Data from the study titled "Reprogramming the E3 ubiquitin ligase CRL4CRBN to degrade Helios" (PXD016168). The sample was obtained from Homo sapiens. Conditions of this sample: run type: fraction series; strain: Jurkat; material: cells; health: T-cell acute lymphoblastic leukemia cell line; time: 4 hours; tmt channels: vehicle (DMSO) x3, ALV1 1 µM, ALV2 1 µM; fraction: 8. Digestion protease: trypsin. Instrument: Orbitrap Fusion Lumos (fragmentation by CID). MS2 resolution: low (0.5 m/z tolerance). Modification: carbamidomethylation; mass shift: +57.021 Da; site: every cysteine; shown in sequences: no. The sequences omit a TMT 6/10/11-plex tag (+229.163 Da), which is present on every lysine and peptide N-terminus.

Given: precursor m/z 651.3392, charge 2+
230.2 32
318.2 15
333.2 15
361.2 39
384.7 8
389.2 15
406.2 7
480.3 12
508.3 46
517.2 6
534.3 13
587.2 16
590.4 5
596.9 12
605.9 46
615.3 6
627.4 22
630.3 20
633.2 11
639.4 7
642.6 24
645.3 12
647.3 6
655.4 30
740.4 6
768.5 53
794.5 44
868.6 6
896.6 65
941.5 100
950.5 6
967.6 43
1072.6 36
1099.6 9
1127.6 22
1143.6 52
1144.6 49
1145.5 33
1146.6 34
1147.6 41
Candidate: MFFIQACR
Conf.: 0.99
Chemical formula: C56[13C]4H93N14[15N]O13S2 | Calculated mass: 1300.6623 Da | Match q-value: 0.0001 | Observed mass: 1300.664 Da
Peaks accounted for:
318.2  y2-NH3+
333.2  a1+
361.2  b1+
389.2  y3-NH3+
406.2  y3+
480.3  a2+
508.3  b2+
517.2  y4-NH3+
534.3  y4+
627.4  a3+
630.3  y5-NH3+
642.6  precursor-H2O++
647.3  y5+
655.4  b3+
740.4  a4+
768.5  b4+
794.5  y6+
868.6  a5+
896.6  b5+
941.5  y7+
950.5  b6-NH3+
967.6  b6+
1099.6  a7+
1127.6  b7+